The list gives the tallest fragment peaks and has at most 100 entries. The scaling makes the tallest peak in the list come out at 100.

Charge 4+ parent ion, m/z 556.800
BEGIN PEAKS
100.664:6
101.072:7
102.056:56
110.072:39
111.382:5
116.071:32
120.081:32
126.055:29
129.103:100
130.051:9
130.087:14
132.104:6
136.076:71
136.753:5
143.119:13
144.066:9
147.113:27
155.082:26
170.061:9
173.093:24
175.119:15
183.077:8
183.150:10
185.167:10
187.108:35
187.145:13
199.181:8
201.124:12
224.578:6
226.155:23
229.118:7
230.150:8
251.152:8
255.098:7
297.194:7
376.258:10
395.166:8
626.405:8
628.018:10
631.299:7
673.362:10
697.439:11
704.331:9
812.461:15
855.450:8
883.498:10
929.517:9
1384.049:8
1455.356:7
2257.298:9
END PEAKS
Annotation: 102.06 is imm. E, 110.07 is imm. H, 116.07 is a1, 129.10 is y1-H2O, 130.09 is y1-NH3, 136.08 is imm. Y, 144.07 is b1, 147.11 is y1, 255.10 is b2-H2O, 297.19 is internal-PKA, 376.26 is y3, 395.17 is internal-ADAH, 626.41 is y5, 697.44 is y6, 812.46 is y7, 883.50 is y8
Proposed peptide: [Acetyl]-TEADVNPKAYPLADAHLTKK - 0.90
Mods: acetylation on the N-terminus; Calculated mass: 2223.1535 Da; Bond coverage: 7 of 19; Species: Homo sapiens; Observed mass: 2223.171 Da; Order taken from the database: E2-L12, H16-L17, T18-K19

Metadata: Taxon: Homo sapiens. Recorded for this sample: material: peripheral blood mononuclear cells; treatment: untreated control; extract: nuclear proteins; method: Q Exactive LC-MS/MS. The digest was prepared with trypsin. Frag. method: HCD.